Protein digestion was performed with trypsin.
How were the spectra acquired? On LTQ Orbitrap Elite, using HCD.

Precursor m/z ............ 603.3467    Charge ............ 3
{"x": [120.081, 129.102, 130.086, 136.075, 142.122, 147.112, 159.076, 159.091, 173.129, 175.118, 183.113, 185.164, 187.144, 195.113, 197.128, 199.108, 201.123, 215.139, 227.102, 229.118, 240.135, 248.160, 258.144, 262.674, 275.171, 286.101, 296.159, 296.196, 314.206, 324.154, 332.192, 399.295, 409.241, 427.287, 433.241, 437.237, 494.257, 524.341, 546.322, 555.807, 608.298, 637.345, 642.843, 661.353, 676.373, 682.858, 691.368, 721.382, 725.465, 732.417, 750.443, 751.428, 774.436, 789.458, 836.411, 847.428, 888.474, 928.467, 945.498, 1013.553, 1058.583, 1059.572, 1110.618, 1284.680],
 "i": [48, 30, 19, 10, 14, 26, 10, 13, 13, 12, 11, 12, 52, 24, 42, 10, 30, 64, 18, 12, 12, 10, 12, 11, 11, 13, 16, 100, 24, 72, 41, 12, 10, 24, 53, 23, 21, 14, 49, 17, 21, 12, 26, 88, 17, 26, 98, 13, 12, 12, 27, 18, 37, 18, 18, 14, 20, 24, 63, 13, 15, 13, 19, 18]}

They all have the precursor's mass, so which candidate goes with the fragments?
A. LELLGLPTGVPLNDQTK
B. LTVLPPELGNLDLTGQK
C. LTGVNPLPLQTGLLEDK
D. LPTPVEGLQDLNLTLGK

B, peptide LTVLPPELGNLDLTGQK. The number of matched b and y ions is 2 for A, 18 for B, 2 for C and 3 for D.

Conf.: 0.99
Assignments: 129.102 y1-H2O; 130.086 y1-NH3; 147.112 y1; 159.076 internal TG; 173.129 internal TV-CO; 183.113 internal TV-H2O; 187.144 a2; 195.113 internal PP; 197.128 b2-H2O; 199.108 internal PE-CO; 201.123 internal TV; 215.139 b2; 227.102 internal PE; 229.118 internal LD; 258.144 y2-NH3; 275.171 y2; 296.196 b3-H2O; 314.206 b3; 324.154 internal PPE; 332.192 y3; 399.295 a4; 427.287 b4; 433.241 y4; 437.237 internal LPPE; 494.257 internal PPELG; 524.341 b5; 546.322 y5; 642.843 y12(2+); 661.353 y6; 682.858 y13-NH3(2+); 691.368 y13(2+); 732.417 b7-H2O; 750.443 b7; 774.436 y7; 888.474 y8; 928.467 y9-NH3; 945.498 y9; 1058.583 y10; 1284.680 y12